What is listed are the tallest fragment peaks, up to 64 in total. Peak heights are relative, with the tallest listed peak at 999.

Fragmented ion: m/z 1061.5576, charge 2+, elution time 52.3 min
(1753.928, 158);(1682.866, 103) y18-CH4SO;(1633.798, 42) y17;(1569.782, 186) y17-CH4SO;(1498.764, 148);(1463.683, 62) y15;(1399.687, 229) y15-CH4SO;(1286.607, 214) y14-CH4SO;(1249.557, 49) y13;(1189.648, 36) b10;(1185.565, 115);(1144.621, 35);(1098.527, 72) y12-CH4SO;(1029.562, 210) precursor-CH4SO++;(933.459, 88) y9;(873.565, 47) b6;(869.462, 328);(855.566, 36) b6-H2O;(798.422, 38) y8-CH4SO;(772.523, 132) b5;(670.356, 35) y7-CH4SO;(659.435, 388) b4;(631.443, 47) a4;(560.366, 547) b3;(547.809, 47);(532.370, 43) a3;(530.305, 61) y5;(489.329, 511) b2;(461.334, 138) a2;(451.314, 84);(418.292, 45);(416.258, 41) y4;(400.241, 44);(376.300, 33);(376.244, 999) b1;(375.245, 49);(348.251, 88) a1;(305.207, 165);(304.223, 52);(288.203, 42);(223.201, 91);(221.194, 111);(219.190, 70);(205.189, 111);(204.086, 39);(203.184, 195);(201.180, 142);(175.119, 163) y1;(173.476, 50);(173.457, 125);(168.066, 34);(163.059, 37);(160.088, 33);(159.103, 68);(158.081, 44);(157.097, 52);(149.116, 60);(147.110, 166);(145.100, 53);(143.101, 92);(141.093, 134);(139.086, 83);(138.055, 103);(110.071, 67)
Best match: [iTRAQ8plex]-AIAVLTSGGDAQGM[Oxidation]NAAVR
Probability: 99%
Theoretical neutral mass: 2121.1155 Da | Cleavages seen: 10 of 18 | Observed mass: 2121.101 Da | Stretches of unproven order: S7-D10, A11-M14, A16-V18

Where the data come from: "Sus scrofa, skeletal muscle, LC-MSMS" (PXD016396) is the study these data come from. Sample source (organism): Sus scrofa domesticus. The sample: run type: fraction series; strain: Duroc x Landrace x Large White crossbred; material: longissimus dorsi skeletal muscle; multiplexed diets: control (1.31% lysine), lysine deficiency (0.83% lysine), lysine rescue, pooled reference; fraction: 8. The proteins had been digested by trypsin. Data were collected with HCD fragmentation on Orbitrap Fusion.